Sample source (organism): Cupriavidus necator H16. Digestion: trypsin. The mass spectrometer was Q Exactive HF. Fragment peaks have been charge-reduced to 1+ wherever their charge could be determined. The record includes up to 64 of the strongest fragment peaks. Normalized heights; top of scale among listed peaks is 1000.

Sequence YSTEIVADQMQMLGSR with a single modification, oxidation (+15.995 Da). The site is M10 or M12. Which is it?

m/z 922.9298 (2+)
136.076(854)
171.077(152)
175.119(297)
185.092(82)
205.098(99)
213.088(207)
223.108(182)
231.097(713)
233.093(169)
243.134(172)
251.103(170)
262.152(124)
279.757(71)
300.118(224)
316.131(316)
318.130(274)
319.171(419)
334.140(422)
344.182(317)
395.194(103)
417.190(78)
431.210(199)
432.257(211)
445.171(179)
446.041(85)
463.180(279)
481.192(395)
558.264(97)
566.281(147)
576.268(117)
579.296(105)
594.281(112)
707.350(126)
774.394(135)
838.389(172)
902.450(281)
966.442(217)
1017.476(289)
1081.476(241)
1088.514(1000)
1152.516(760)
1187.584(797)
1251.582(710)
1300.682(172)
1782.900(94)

y5 at 579.296 and y6 at 707.350 can be explained by M12 but not by M10. Modification site M12, peptide YSTEIVADQMQM[+15.9949]LGSR.

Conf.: very strong
Peaks accounted for:
136.076,Y immonium
175.119,y1
213.088,internal-TE-H2O
223.108,a2
231.097,internal-TE
233.093,b2-H2O
243.134,internal-EI
251.103,b2
262.152,y2
300.118,internal-STE-H2O
318.130,internal-STE
319.171,y3
334.140,b3-H2O
344.182,internal-TEI
432.257,y4
463.180,b4-H2O
481.192,b4
566.281,a5
576.268,b5-H2O
579.296,y5
594.281,b5
707.350,y6
774.394,y7-CH4SO
838.389,y7
902.450,y8-CH4SO
966.442,y8
1017.476,y9-CH4SO
1081.476,y9
1088.514,y10-CH4SO
1152.516,y10
1187.584,y11-CH4SO
1251.582,y11